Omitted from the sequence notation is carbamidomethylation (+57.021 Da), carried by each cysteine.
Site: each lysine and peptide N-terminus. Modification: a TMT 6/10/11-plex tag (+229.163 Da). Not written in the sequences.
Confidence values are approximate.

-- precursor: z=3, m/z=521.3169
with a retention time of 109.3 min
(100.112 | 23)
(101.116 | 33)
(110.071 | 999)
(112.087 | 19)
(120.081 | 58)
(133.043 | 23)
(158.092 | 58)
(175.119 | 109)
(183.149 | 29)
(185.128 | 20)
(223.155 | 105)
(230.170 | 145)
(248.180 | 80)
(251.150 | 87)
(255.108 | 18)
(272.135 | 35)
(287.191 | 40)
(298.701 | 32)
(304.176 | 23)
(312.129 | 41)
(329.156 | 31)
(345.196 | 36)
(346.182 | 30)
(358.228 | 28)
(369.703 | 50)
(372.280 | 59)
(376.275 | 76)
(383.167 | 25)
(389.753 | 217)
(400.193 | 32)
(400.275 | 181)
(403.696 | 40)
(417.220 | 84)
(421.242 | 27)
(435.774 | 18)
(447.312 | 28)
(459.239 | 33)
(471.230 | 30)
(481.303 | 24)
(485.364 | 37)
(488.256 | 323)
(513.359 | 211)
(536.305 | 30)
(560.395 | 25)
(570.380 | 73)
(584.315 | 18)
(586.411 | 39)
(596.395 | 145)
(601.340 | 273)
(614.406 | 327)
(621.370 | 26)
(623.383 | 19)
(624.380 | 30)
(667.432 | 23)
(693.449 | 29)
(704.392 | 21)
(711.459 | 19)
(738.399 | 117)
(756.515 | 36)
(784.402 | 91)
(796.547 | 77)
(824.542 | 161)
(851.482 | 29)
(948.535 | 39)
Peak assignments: 175.119 y1, 346.182 y3, 417.220 y4, 488.256 y5, 601.340 y6, 738.399 y7, 369.703 y7²⁺, 851.482 y8, 948.535 y9, 287.191 b1, 400.275 b2, 513.359 b3, 614.406 b4, 711.459 b5, 824.542 b6, 481.303 b7²⁺, 158.092 y1-NH3, 272.135 y2-NH3, 329.156 y3-NH3, 400.193 y4-NH3, 471.230 y5-NH3, 584.315 y6-NH3, 596.395 b4-H2O, 693.449 b5-H2O, 372.280 a2, 485.364 a3, 586.411 a4, 796.547 a6, 185.128 int(LA), 223.155 int(LH-CO), 251.150 int(LH), 110.071 imm(H), 112.087 imm(R-NH3), 230.170 intact tag
First choice: GLLTPLHLAAGNR
Confidence: 99%
Mods: only the fixed ones
Precursor error: -0.9 ppm
Cleavages seen: 11 of 12

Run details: Species sampled: Mus musculus. Experimental condition: material: primary lung fibroblasts; tmt channels: control, hypoosmotic, hyperosmotic, low temperature, high temperature (duplicates) mixed in one run. The digest was prepared with trypsin. The instrument was Q Exactive, and the fragmentation method was HCD.